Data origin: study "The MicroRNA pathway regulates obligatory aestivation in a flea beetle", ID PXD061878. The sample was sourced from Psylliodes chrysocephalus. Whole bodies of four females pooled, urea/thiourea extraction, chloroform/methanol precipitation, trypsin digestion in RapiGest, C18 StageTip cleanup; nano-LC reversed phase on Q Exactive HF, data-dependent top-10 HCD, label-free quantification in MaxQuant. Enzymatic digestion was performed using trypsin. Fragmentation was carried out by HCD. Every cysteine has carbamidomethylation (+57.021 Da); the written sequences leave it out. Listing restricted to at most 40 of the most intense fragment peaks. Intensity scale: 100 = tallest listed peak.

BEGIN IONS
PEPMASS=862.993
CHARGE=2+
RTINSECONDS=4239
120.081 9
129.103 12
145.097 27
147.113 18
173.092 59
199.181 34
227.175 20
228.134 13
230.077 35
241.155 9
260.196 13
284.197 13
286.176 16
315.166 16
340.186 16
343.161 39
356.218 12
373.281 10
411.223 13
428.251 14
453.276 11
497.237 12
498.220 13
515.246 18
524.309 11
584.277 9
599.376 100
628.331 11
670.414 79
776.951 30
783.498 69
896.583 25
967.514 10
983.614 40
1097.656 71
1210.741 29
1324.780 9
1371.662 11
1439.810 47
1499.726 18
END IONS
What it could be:
- TAIN[+0.9840]NINSIIAPELIK (confidence 95%)
- TAINN[+0.9840]INSIIAPELIK (confidence 5%)
The site of the modification is ambiguous.
PTMs: deamidation on N4
Elemental formula: C77H133N19O25
Calculated monoisotopic mass: 1723.9720 Da
Backbone bonds with an ion: 13 of 15
From protein: Enolase (PSYICH_LOCUS12029, A0A9P0GK15)
Protein positions: 130-145
Protein's organism: Psylliodes chrysocephalus
Fragment matches for the leading candidate:
mz,ion
599.376,y5
670.414,y6
1097.656,y10
783.498,y7
173.092,b2
1439.810,y13
983.614,y9
343.161,internal-IN[+0.9840]N
230.077,internal-N[+0.9840]N
199.181,internal-II-28
776.951,y14(2+)
1210.741,y11
145.097,a2
896.583,y8
227.175,internal-II
147.113,y1
515.246,b5
315.166,internal-INS
286.176,b3
340.186,internal-PEL
428.251,internal-INSI
498.220,b5-17
228.134,internal-NI
411.223,internal-IAPE
260.196,y2
497.237,b5-18
356.218,internal-ELI
129.103,y1-18
628.331,b6
373.281,y3
1324.780,y12